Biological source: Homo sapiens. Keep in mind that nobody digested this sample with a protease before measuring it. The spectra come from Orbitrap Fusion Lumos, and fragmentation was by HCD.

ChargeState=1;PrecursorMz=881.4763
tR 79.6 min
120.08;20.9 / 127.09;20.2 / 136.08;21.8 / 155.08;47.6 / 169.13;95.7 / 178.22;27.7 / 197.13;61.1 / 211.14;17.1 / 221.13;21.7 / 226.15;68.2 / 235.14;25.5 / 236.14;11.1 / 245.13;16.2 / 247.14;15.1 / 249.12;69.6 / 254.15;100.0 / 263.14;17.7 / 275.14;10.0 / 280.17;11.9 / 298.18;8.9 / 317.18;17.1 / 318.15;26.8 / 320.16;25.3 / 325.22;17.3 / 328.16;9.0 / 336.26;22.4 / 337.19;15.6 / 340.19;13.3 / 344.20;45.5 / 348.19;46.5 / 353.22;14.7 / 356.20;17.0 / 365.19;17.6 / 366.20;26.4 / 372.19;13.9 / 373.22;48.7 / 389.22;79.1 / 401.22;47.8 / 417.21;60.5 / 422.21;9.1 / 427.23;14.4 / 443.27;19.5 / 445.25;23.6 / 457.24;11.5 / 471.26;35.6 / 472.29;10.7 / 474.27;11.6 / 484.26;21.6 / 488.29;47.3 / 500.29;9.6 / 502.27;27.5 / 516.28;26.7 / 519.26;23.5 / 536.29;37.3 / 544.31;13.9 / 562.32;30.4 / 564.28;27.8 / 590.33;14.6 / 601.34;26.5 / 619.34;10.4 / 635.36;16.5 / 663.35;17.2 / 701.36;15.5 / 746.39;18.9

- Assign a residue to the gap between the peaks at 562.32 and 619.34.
  A difference of 57.02 is observed; it matches glycine (G), residue mass 57.02.

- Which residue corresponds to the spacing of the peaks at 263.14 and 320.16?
  The observed gap, 57.02, agrees with the residue mass of glycine (G), 57.02.

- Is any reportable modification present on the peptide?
  No, there is none to report.

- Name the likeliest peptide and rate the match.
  {"VYGPVFTV": "98%"}

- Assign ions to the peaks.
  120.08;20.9 immonium F / 127.09;20.2 ? / 136.08;21.8 immonium Y / 155.08;47.6 ? / 169.13;95.7 ? / 178.22;27.7 ? / 197.13;61.1 ? / 211.14;17.1 ? / 221.13;21.7 ? / 226.15;68.2 ? / 235.14;25.5 a2 / 236.14;11.1 ? / 245.13;16.2 ? / 247.14;15.1 ? / 249.12;69.6 ? / 254.15;100.0 ? / 263.14;17.7 b2 / 275.14;10.0 ? / 280.17;11.9 ? / 298.18;8.9 ? / 317.18;17.1 ? / 318.15;26.8 ? / 320.16;25.3 b3 / 325.22;17.3 ? / 328.16;9.0 ? / 336.26;22.4 ? / 337.19;15.6 ? / 340.19;13.3 ? / 344.20;45.5 ? / 348.19;46.5 y3-H2O / 353.22;14.7 ? / 356.20;17.0 ? / 365.19;17.6 ? / 366.20;26.4 y3 / 372.19;13.9 ? / 373.22;48.7 ? / 389.22;79.1 a4 / 401.22;47.8 ? / 417.21;60.5 b4 / 422.21;9.1 ? / 427.23;14.4 ? / 443.27;19.5 ? / 445.25;23.6 ? / 457.24;11.5 ? / 471.26;35.6 ? / 472.29;10.7 ? / 474.27;11.6 ? / 484.26;21.6 ? / 488.29;47.3 a5 / 500.29;9.6 ? / 502.27;27.5 ? / 516.28;26.7 b5 / 519.26;23.5 ? / 536.29;37.3 ? / 544.31;13.9 y5-H2O / 562.32;30.4 y5 / 564.28;27.8 ? / 590.33;14.6 ? / 601.34;26.5 y6-H2O / 619.34;10.4 y6 / 635.36;16.5 a6 / 663.35;17.2 b6 / 701.36;15.5 ? / 746.39;18.9 b7-H2O

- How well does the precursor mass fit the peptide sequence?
  The error is -0.5 ppm, given a calculated m/z of 881.4767.